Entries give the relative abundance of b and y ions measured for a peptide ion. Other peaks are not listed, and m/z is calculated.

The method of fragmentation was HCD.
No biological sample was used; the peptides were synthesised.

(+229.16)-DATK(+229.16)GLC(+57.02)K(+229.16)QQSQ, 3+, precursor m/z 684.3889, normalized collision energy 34
147.076, 4608 [y1] / 234.108, 2238 [y2] / 345.197, 9999 [b1] / 416.234, 2238 [b2] / 437.774, 3158 [b4 2+] / 466.284, 2238 [b5 2+] /
517.282, 1185 [b3] / 522.826, 2895 [b6 2+] / 602.842, 2500 [b7 2+] / 767.942, 3949 [y9 2+] / 781.471, 1974 [b8 2+] / 818.466, 3158 [y10 2+] /
845.500, 2106 [b9 2+] / 847.484, 1579 [y5] / 853.985, 8161 [y11 2+] / 1007.514, 2631 [y6] / 1177.620, 2763 [y8]

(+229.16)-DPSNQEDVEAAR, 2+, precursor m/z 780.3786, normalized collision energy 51
175.119, 8100 [y1] / 246.156, 1000 [y2] / 317.193, 3200 [y3] / 345.197, 9999 [b1] / 442.250, 1100 [b2] / 446.236, 800 [y4] /
529.282, 1800 [b3] / 545.304, 3798 [y5] / 643.325, 1899 [b4] / 660.331, 1100 [y6] / 789.374, 200 [y7] / 900.426, 400 [b6] /
917.432, 100 [y8] / 1015.453, 1300 [b7] / 1031.475, 100 [y9] / 1215.560, 500 [y11]

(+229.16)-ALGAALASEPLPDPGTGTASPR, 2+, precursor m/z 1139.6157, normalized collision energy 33
272.172, 300 [y2] / 301.207, 1100 [b1] / 359.204, 200 [y3] / 414.291, 1100 [b2] / 430.241, 100 [y4] / 471.313, 700 [b3] /
542.350, 1300 [b4] / 588.310, 200 [y6] / 613.387, 1999 [b5] / 726.471, 1800 [b6] / 797.508, 1500 [b7] / 843.432, 9999 [y9] /
884.540, 700 [b8] / 1013.583, 1400 [b9] / 1055.512, 400 [y11] / 1110.636, 100 [b10] / 1223.720, 400 [b11] / 1265.648, 700 [y13] /
1435.799, 800 [b13] / 1481.723, 200 [y15] / 1552.760, 100 [y16]

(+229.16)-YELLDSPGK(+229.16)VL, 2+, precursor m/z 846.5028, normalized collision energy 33
231.170, 300 [y2] / 393.234, 2199 [b1] / 522.276, 4299 [b2] / 588.428, 400 [y3] / 635.360, 3000 [b3] / 645.450, 400 [y4] /
731.421, 6298 [b9 2+] / 742.502, 4099 [y5] / 748.444, 2900 [b4] / 780.956, 5497 [b10 2+] / 829.534, 9101 [y6] / 863.471, 9999 [b5] /
944.561, 2600 [y7] / 950.503, 2099 [b6] / 1057.646, 1700 [y8] / 1104.578, 200 [b8] / 1170.729, 1300 [y9] / 1299.772, 1100 [y10]

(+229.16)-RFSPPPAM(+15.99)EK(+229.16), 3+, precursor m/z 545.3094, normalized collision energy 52
193.639, 9301 [b1 2+] / 267.173, 1800 [b2 2+] / 310.690, 3300 [b3 2+] / 359.216, 4899 [b4 2+] / 376.276, 5898 [y1] / 386.271, 3701 [b1] /
407.742, 9999 [b5 2+] / 456.269, 1400 [b6 2+] / 491.787, 400 [b7 2+] / 505.318, 3701 [y2] / 533.340, 900 [b2] / 620.372, 1400 [b3] /
652.354, 100 [y3] / 717.424, 200 [b4] / 982.567, 100 [b7]

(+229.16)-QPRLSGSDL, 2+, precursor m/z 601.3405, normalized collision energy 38
132.102, 600 [y1] / 247.129, 1000 [y2] / 334.161, 200 [y3] / 358.229, 3798 [b1] / 362.737, 200 [b4 2+] / 406.253, 300 [b5 2+] /
434.764, 200 [b6 2+] / 455.282, 100 [b2] / 478.214, 200 [y5] / 478.280, 600 [b7 2+] / 535.793, 9999 [b8 2+] / 844.452, 1999 [y8] /
1070.579, 100 [b8]

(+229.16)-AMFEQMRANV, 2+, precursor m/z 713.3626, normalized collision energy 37
232.129, 1236 [y2] / 301.207, 9550 [b1] / 432.248, 9213 [b2] / 459.267, 1686 [y4] / 562.283, 7753 [b7 2+] / 579.316, 7753 [b3] /
590.308, 1461 [y5] / 597.802, 1124 [b8 2+] / 654.823, 2922 [b9 2+] / 708.359, 9213 [b4] / 718.366, 5058 [y6] / 836.417, 9999 [b5] /
847.409, 2585 [y7] / 967.458, 2585 [b6] / 994.477, 3933 [y8] / 1125.518, 4831 [y9]

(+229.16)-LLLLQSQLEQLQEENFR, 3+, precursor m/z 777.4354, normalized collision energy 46
175.119, 1400 [y1] / 322.187, 700 [y2] / 343.254, 3401 [b1] / 436.230, 1000 [y3] / 456.338, 6699 [b2] / 565.273, 1000 [y4] /
569.422, 9999 [b3] / 682.506, 4199 [b4] / 694.315, 800 [y5] / 810.565, 1400 [b5] / 822.374, 1000 [y6] / 897.597, 500 [b6] /
935.458, 700 [y7] / 1025.656, 300 [b7] / 1063.517, 400 [y8] / 1192.559, 400 [y9] / 1305.643, 200 [y10]

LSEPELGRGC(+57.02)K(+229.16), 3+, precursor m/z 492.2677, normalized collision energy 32
201.123, 900 [b2] / 376.276, 300 [y1] / 403.729, 1400 [y5 2+] / 460.271, 1600 [y6 2+] / 524.792, 1200 [y7 2+] / 573.319, 9999 [y8 2+] /
637.840, 2199 [y9 2+] / 681.356, 3999 [y10 2+]

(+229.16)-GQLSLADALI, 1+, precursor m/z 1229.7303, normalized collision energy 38
287.192, 2099 [b1] / 415.250, 8398 [b2] / 528.334, 5000 [b3] / 615.371, 9501 [y6] / 728.450, 3701 [b5] / 799.488, 2199 [b6] /
914.514, 9999 [b7] / 985.552, 2400 [b8] / 1098.636, 600 [b9]

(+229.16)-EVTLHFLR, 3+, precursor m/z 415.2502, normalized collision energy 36
175.119, 4699 [y1] / 286.669, 4099 [y4 2+] / 288.203, 2199 [y2] / 343.211, 200 [y5 2+] / 359.213, 6401 [b1] / 405.240, 400 [b5 2+] /
435.271, 9999 [y3] / 458.281, 7597 [b2] / 559.329, 9301 [b3] / 572.330, 5497 [y4] / 672.413, 2500 [b4] / 685.414, 1000 [y5] /
786.462, 600 [y6] / 885.531, 300 [y7]

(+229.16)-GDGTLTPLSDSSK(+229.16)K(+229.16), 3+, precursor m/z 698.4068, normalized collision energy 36
287.192, 700 [b1] / 367.270, 400 [y2 2+] / 376.276, 3200 [y1] / 402.219, 4399 [b2] / 410.786, 500 [y3 2+] / 454.302, 9999 [y4 2+] /
459.240, 600 [b3] / 511.816, 700 [y5 2+] / 555.332, 900 [y6 2+] / 560.288, 3300 [b4] / 660.400, 4899 [y8 2+] / 673.372, 3701 [b5] /
710.924, 1400 [y9 2+] / 733.534, 300 [y2] / 767.466, 700 [y10 2+] / 774.419, 4899 [b6] / 817.990, 300 [y11 2+] / 820.566, 500 [y3] /
846.501, 1899 [y12 2+] / 859.472, 700 [b13 2+] / 907.598, 1200 [y4] / 984.556, 700 [b8] / 1022.625, 700 [y5] / 1071.588, 400 [b9] /
1109.657, 1700 [y6] / 1186.615, 2500 [b10] / 1222.741, 500 [y7] / 1273.647, 300 [b11] / 1319.793, 2900 [y8] / 1420.841, 400 [y9]

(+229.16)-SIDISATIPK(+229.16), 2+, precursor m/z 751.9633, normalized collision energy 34
317.202, 1800 [b1] / 376.276, 700 [y1] / 430.286, 900 [b2] / 473.328, 9999 [y2] / 545.313, 3798 [b3] / 586.413, 500 [y3] /
658.397, 800 [b4] / 687.460, 300 [y4] / 745.429, 500 [b5] / 758.497, 300 [y5] / 816.466, 500 [b6] / 845.529, 500 [y6] /
917.514, 800 [b7] / 958.613, 400 [y7] / 1030.598, 500 [b8] / 1073.640, 100 [y8]

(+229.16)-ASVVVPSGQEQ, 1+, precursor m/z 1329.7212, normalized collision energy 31
276.119, 100 [y2] / 301.207, 600 [b1] / 388.239, 1100 [b2] / 461.199, 100 [y4] / 487.308, 3401 [b3] / 548.231, 100 [y5] /
586.376, 9701 [b4] / 645.284, 3300 [y6] / 685.445, 9999 [b5] / 744.352, 800 [y7] / 782.497, 200 [b6] / 869.529, 400 [b7] /
926.551, 200 [b8] / 1054.609, 400 [b9] / 1183.652, 500 [b10]